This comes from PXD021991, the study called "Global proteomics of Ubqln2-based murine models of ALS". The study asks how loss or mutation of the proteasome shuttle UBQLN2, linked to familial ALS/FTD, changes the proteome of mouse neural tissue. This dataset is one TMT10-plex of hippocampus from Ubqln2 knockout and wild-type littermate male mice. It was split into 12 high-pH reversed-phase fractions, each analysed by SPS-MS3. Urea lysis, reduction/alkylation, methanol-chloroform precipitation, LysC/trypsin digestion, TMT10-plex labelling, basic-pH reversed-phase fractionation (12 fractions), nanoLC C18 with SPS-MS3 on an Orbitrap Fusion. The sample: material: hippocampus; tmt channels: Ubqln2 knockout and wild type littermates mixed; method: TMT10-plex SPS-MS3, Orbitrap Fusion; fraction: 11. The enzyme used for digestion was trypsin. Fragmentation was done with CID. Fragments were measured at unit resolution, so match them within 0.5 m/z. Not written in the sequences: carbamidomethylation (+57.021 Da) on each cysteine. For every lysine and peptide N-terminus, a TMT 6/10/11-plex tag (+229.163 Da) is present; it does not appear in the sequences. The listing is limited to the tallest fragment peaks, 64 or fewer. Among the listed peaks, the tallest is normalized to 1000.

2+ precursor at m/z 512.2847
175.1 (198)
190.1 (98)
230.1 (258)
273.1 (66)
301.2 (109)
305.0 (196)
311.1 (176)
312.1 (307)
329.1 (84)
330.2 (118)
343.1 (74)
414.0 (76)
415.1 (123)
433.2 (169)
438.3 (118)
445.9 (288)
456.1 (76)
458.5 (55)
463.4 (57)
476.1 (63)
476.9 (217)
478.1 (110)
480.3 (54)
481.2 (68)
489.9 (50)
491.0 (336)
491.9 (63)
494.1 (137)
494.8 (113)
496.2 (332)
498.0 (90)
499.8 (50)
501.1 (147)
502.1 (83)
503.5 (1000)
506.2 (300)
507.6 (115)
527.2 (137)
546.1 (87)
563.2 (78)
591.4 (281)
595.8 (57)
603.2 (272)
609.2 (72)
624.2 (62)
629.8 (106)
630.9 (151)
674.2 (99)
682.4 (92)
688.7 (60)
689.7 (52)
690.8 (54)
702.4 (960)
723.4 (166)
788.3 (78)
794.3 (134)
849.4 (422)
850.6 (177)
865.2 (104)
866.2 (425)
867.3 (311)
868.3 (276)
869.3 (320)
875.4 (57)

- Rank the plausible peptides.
  ANMGVFR
Estimated probability: 0.95

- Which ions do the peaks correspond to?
  175.1 y1
609.2 y5
723.4 y6
301.2 b1
415.1 b2
603.2 b4
702.4 b5
849.4 b6
305.0 y5^2 or y2-17
503.5 prec-18^2

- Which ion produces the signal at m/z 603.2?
  The signal at m/z 603.2 is annotated b4: the first 4 residues (ANMG), charge 1+.